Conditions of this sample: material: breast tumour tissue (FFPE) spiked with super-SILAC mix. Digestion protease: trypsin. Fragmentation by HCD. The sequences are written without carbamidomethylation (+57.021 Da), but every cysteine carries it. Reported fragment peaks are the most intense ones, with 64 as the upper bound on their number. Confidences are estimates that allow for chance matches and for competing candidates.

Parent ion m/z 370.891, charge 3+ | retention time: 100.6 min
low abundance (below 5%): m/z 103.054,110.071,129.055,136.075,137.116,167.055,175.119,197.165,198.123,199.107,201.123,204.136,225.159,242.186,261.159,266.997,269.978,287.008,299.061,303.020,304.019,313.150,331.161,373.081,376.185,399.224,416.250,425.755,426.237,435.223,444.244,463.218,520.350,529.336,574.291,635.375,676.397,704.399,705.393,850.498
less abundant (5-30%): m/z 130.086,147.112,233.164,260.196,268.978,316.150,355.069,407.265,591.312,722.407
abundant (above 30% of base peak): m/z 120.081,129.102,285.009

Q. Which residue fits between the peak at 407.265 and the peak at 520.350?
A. The interval measures 113.085 and matches leucine or isoleucine (L/I), residue mass 113.084.

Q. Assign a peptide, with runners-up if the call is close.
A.
1. FLKSDLFLK [high, 99%]

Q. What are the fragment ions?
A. immonium F (120.081), y1-18 (129.102), y1-17 (130.086), y1 (147.112), y3^2 (204.136), a2 (233.164), y2-18 (242.186), y2 (260.196), b2 (261.159), int(KSD-18) (313.150), int(SDL) (316.150), int(KSD) (331.161), int(DLF) (376.185), y3 (407.265), y7^2 (425.755), b7^2 (426.237), int(LKSD) (444.244), int(SDLF) (463.218), y4 (520.350), b5-17 (574.291), b5 (591.312), y5 (635.375), a6 (676.397), b6 (704.399), y6 (722.407), y7 (850.498)

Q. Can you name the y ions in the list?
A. y1, y2, y3, y4, y5, y6 and y7.

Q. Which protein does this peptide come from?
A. Regulator of G-protein signaling 10 (RGS10, O43665), residues 146 to 154.

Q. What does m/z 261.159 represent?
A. m/z 261.159 is b2: the first 2 residues (FL), charge 1+.